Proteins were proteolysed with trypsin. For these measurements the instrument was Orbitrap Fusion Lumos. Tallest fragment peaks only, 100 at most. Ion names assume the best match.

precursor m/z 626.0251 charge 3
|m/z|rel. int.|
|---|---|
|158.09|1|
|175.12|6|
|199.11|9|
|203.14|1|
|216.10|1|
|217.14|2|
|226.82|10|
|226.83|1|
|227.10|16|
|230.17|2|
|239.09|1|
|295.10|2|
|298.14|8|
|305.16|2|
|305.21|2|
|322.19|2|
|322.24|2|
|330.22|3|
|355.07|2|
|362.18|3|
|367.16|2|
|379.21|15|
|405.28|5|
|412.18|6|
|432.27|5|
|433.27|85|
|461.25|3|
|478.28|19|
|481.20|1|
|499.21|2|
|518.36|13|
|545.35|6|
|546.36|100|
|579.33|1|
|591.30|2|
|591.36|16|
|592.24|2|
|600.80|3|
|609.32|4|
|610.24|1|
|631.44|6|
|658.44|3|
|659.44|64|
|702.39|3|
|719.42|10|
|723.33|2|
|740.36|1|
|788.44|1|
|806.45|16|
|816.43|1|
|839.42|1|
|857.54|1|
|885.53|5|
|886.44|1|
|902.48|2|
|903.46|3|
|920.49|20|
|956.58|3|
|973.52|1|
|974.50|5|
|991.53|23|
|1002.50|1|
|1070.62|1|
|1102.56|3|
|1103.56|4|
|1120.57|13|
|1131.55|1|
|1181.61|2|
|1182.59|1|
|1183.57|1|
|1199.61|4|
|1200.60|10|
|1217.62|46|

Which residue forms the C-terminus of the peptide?
Residue: arginine (R).

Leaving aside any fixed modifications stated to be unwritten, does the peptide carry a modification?
Yes, the peptide carries a TMTpro tag on the N-terminus.

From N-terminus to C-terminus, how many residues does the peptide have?
14 residues.

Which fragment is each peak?
  175.12 y1 +R
  322.19 y2 +F
  379.21 y3 +G
  478.28 y4 +V
  591.36 y5 +I
  719.42 y6 +Q
  806.45 y7 +S
  920.49 y8 +N
  991.53 y9 +A
  1120.57 y10 +E
  1217.62 y11 +P
  609.32 y11^2
  433.27 b1 +[TMTpro]-Q
  546.36 b2 +I
  659.44 b3 +L
  885.53 b5 +PE
  956.58 b6 +A
  1070.62 b7 +N
  158.09 y1-NH3
  305.16 y2-NH3
  362.18 y3-NH3
  461.25 y4-NH3
  702.39 y6-NH3
  788.44 y7-H2O
  902.48 y8-H2O
  903.46 y8-NH3
  973.52 y9-H2O
  974.50 y9-NH3
  1102.56 y10-H2O
  1103.56 y10-NH3
  1199.61 y11-H2O
  1200.60 y11-NH3
  600.80 y11-NH3^2
  405.28 a1
  518.36 a2
  631.44 a3
  857.54 a5
  199.11 PE-CO internal
  216.10 SQ internal
  227.10 PE internal
  298.14 PEA internal
  412.18 PEAN internal
  499.21 PEANS internal
  305.21 intact tag

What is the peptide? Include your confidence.
  [TMTpro]-QILPEANSQIVGFR: secure

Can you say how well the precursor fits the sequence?
m/z calculated: 626.0252. Resulting error: -0.2 ppm.

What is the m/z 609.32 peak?
mz=609.32; ion=y11^2; description=the last 11 residues (PEANSQIVGFR), charge 2+

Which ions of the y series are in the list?
y1, y2, y3, y4, y5, y6, y7, y8, y9, y10 and y11.

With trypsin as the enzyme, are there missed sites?
No missed sites.